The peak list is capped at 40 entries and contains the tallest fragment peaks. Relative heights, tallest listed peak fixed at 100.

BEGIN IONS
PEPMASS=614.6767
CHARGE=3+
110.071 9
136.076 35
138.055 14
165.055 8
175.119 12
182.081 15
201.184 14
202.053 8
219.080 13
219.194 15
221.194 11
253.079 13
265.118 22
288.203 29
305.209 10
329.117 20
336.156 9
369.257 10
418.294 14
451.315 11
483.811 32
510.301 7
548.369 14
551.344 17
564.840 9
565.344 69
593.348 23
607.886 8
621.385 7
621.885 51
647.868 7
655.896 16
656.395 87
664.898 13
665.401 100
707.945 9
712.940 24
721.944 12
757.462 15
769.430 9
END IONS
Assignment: (itraq8)-K(itraq8)GTAYISIAM(ox)Y
Probability correct: 99%
Formula: C70[13C]14H136N18[15N]2O23S
Calculated monoisotopic mass: 1841.0218 Da
Precursor mass error: -7.4 ppm
Intensity explained: 65%
Taxon: Phaeodactylum tricornutum
Precursor neutral mass: 1841.008 Da
Termini: one end was not made by the enzyme
Residues whose order the peaks leave open: G2-A4
Interpreted peaks: 136.076 is Imm-Y | 182.081 is y1 | 219.080 is internal AM(ox) | 265.118 is y2-CH4SO | 329.117 is y2 | 336.156 is y3-CH4SO | 369.257 is b1 2+ | 483.811 is b4 2+ | 565.344 is b5 2+ | 593.348 is prec-CH4SO 3+ | 621.885 is b6 2+ | 656.395 is b7-H2O 2+ | 665.401 is b7 2+ | 712.940 is b8-H2O 2+ | 721.944 is b8 2+ | 757.462 is b9 2+

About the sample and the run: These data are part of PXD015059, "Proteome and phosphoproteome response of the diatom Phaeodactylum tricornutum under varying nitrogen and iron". The material is from Phaeodactylum tricornutum. Recorded for this sample: material: cells. Protein cleavage by trypsin. The peptides were measured on LTQ Orbitrap Velos.